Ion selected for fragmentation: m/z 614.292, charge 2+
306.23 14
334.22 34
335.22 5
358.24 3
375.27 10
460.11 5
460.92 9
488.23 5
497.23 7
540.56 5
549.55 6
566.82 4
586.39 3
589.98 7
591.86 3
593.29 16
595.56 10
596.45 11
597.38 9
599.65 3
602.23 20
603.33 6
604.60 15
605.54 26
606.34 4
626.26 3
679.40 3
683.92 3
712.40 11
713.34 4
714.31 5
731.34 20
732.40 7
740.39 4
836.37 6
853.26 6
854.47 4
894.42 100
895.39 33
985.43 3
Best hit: FWYENINNK
Conf.: 99%
Calculated monoisotopic mass: 1226.5720 Da; Intensity explained: 68%; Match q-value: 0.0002; Neutral mass: 1226.569 Da; Order not fixed by the main ion series: F1-W2, N7-K9
Annotation: 306.23 = a2, 334.22 = b2, 358.24 = y3-NH3, 375.27 = y3, 488.23 = y4, 497.23 = b3, 602.23 = y5, 603.33 = y5 13C, 605.54 = prec-H2O++, 626.26 = b4, 714.31 = y6-NH3, 731.34 = y6, 732.40 = y6 13C, 740.39 = b5, 836.37 = b6-NH3, 853.26 = b6, 894.42 = y7, 895.39 = y7 13C

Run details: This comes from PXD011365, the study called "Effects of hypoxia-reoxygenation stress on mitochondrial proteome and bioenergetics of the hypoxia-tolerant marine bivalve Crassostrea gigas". The sample comes from Magallana gigas. Sample conditions: material: gill mitochondria; extract: phosphoprotein-enriched mitochondrial proteins. Enzyme: trypsin. Expect fragment mass errors of up to 0.5 m/z.